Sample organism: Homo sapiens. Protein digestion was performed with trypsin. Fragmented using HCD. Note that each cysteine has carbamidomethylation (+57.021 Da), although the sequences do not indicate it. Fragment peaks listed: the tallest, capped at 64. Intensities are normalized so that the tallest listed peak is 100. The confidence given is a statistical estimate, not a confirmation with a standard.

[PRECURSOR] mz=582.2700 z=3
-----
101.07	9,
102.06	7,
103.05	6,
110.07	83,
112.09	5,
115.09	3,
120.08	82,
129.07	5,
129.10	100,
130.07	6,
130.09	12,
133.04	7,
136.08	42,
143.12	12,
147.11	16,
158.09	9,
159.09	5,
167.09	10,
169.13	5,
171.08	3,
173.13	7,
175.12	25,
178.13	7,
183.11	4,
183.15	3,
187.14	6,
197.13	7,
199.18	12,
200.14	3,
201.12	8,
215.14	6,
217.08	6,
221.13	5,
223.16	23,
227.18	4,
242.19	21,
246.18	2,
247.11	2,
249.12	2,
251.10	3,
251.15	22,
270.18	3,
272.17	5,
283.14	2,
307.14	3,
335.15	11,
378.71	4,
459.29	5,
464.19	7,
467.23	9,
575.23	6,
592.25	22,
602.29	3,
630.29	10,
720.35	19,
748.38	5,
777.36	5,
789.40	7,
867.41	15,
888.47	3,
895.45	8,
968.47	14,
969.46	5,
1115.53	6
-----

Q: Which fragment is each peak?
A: {"175.12": "y(1) +R", "335.15": "y(2) +C", "464.19": "y(3) +E", "592.25": "y(4) +Q", "720.35": "y(5) +K", "867.41": "y(6) +F", "968.47": "y(7) +T", "1115.53": "y(8) +F", "251.15": "b(2) +HL", "467.23": "b(4) +TD", "630.29": "b(5) +Y", "777.36": "b(6) +F", "158.09": "y(1)-NH3", "575.23": "y(4)-NH3", "223.16": "a(2)", "602.29": "a(5)", "187.14": "int. LT-CO", "197.13": "int. LT-H2O", "215.14": "int. LT", "217.08": "int. TD", "221.13": "int. FT-CO", "249.12": "int. FT", "101.07": "immonium Q", "102.06": "immonium E", "110.07": "immonium H", "112.09": "immonium R-NH3", "120.08": "immonium F", "133.04": "immonium C(cam)", "136.08": "immonium Y"}

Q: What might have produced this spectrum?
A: HLTDYFTFKQECR, probability 90%

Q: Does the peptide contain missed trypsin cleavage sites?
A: Cleavage was missed after K9, for a total of 1.

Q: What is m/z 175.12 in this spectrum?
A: The annotation at m/z 175.12 is y(1), which stands for the last residue (R), charge 1+.

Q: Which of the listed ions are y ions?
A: y1, y2, y3, y4, y5, y6, y7 and y8.

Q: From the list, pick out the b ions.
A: b2, b4, b5 and b6.